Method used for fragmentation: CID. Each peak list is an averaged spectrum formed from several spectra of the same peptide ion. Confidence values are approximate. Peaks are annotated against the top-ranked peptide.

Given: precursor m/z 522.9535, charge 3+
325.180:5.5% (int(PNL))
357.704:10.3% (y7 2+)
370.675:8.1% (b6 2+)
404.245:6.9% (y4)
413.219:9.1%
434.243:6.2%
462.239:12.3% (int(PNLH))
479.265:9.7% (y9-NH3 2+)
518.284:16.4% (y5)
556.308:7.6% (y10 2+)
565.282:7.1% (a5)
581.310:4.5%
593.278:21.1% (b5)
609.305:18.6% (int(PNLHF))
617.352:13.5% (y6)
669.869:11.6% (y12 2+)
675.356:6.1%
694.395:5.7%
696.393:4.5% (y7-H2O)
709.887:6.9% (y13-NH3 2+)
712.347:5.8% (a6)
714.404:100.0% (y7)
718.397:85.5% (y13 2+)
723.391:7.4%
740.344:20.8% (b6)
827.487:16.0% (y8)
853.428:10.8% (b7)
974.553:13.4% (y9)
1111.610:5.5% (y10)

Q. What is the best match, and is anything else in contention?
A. MPNLHFLPVNLGSK
Certainty: 0.99